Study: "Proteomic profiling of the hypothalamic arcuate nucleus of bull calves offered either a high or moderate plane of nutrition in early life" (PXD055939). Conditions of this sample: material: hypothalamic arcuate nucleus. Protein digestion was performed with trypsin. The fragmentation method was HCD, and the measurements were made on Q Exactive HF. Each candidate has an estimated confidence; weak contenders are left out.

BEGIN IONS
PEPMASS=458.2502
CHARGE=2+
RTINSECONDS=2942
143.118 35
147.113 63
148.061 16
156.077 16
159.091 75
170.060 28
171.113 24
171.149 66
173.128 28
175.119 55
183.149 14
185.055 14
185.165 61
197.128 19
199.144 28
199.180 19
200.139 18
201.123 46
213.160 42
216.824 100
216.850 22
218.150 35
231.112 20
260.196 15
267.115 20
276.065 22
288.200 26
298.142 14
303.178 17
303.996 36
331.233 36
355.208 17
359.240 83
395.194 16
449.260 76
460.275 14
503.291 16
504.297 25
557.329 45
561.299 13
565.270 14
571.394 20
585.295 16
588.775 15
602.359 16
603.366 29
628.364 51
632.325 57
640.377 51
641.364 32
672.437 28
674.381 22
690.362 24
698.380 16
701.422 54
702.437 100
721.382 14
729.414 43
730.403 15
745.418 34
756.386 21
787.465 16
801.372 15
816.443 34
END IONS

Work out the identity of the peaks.
y1 +K 147.113, y2 +L 260.196, y3 +A 331.233, y4 +E 460.275, y5 +P 557.329, y6 +A 628.364, y7 +T 729.414, W immonium 159.091

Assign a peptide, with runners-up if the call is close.
WTAPEALK 99%

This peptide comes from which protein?
Tyrosine-protein kinase (MATK, Q58D16), residues 368 to 375.

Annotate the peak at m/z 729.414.
m/z 729.414 is due to y7, that is, the last 7 residues (TAPEALK), charge 1+.